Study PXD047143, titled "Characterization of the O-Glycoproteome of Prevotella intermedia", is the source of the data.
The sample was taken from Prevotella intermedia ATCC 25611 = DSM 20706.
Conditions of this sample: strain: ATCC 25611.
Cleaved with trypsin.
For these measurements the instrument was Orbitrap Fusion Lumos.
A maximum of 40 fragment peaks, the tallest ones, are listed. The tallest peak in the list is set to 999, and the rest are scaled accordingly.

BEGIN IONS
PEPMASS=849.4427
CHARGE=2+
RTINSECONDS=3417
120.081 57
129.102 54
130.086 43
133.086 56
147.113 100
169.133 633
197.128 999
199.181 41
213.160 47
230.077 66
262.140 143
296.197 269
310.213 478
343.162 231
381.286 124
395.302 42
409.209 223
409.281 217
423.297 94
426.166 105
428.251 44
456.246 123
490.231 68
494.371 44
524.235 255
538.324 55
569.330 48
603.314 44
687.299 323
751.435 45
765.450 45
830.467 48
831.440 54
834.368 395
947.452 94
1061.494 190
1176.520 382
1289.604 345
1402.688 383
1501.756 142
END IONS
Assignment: VPVLIDNIFYDFDK
Confidence: almost certain
Calculated mass: 1696.8712 Da
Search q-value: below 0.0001
Neutral mass: 1696.871 Da
Order taken from the database: V1-P2
Peak assignments: 120.081 [imm F], 129.102 [y1-H2O], 130.086 [y1-NH3], 147.113 [y1], 169.133 [a2], 197.128 [b2], 213.160 [VL internal], 230.077 [DN internal], 262.140 [y2], 296.197 [b3], 310.213 [PVL internal], 343.162 [IDN internal], 381.286 [a4], 409.209 [y3], 409.281 [b4], 423.297 [PVLI internal], 426.166 [FYD internal], 456.246 [LIDN internal], 490.231 [DNIF internal], 524.235 [y4], 538.324 [PVLID internal], 687.299 [y5], 751.435 [b7], 834.368 [y6], 947.452 [y7], 1061.494 [y8], 1176.520 [y9], 1289.604 [y10], 1402.688 [y11], 1501.756 [y12]